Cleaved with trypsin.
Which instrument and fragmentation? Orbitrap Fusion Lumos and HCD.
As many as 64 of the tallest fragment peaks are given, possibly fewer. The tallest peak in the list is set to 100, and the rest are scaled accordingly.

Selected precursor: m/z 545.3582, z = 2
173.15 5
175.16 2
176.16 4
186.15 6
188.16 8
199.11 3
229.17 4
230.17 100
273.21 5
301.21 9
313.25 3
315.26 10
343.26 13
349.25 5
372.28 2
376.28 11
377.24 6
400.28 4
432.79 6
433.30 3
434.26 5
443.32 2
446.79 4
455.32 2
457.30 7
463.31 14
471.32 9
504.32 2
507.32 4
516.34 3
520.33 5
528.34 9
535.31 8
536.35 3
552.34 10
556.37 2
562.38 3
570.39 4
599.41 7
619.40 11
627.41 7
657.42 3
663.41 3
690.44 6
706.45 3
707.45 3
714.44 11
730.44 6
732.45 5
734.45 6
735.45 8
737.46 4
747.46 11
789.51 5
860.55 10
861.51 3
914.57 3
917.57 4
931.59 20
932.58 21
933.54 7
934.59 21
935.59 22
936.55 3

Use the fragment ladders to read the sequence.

Converting the precursor at m/z 545.3582 (2+) to neutral mass gives 1088.702 Da.

Start at 19.018 (water plus a proton) and follow the y series from the C-terminus:
y1 376.28: +357.26 = K(+229.16)
y2 433.30: +57.02 = G
y3 520.33: +87.03 = S
y5 690.44: +170.11 = a gap consistent with A + V, or G + L/I
y6 789.51: +99.07 = V
Remaining mass between the last y ion and MH+: 300.20 = A with the terminal +229.16

Take a proton (1.007) as the start and read the b series from the N-terminus:
b1 301.21: +300.20 = A with the terminal +229.16
b2 400.28: +99.07 = V
b3 457.30: +57.02 = G
b4 570.39: +113.09 = L/I
b5 657.42: +87.03 = S
b6 714.44: +57.02 = G
Subtract the last b ion from the whole peptide (MH+, less water): 357.26 = K(+229.16)

The match is the peptide [TMT6plex]-AVGLSGK[TMT6plex]. Its calculated mass is 1088.696 Da. The mass differences alone cannot distinguish L from I.

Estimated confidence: 99%
Matched peaks:
tag ion	230.17
b6	714.44
y1	376.28
b1	301.21
b3	457.30
y5	690.44
y3	520.33
y6	789.51
a1	273.21
b4	570.39
b2	400.28
b5	657.42
y2	433.30
precursor-H2O^2	536.35
a2	372.28